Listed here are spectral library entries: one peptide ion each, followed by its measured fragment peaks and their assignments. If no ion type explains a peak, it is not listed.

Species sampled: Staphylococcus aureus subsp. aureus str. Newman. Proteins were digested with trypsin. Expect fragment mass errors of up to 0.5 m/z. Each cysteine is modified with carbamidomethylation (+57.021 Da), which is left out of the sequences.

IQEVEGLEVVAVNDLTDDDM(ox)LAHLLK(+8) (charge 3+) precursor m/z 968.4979
371.2;7 [b3]
470.4;3 [b4]
582.3;3 [b5-NH3]
599.3;6 [b5]
819.5;9 [y14 2+]
831.5;11 [y7-H2O]
869.0;13 [y15 2+]
904.6;14 [y16 2+]
924.9;16 [y25-H2O 3+]
953.9;18 [y17 2+]
1003.7;16 [y18 2+]
1068.1;33 [y19 2+]
1144.1;13 [y21-H2O 2+]
1153.1;48 [y21 2+]
1217.7;48 [y22 2+]
1266.5;9 [b12]
1267.4;30 [y23 2+]
1322.9;22 [y24-H2O 2+]
1331.7;100 [y24 2+]
1495.9;2 [b14]
Confidence: 0.95